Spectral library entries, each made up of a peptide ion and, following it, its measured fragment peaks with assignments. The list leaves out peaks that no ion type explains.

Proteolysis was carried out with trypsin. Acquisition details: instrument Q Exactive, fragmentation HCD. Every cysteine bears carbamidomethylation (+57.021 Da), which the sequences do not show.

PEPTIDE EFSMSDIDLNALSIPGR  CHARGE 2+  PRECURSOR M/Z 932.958
104.053 5 M immonium
120.081 14 F immonium
175.119 18 y1+
183.149 3 internal IP-CO
191.085 4 internal SM-CO
201.124 5 internal LS
211.144 3 internal IP
219.080 7 internal SM
232.141 4 y2+
249.124 18 a2+
259.109 7 b2-H2O+
277.119 9 b2+
312.166 7 y3-NH3+
329.194 100 y3+
346.140 22 b3-H2O+
364.151 15 b3+
414.199 4 internal DLNA
421.139 5 internal SMSD
431.178 4 internal SDID
442.279 15 y4+
477.180 6 b4-H2O+
529.311 26 y5+
564.207 4 b5-H2O+
642.398 14 y6+
679.234 5 b6-H2O+
713.435 12 y7+
792.320 3 b7-H2O+
827.476 22 y8+
940.561 18 y9+
1055.588 37 y10+
1168.674 15 y11+
1205.526 4 b11-H2O+
1283.699 15 y12+
1370.732 24 y13+
1501.766 6 y14+
1588.802 8 y15+
Confidence: 99%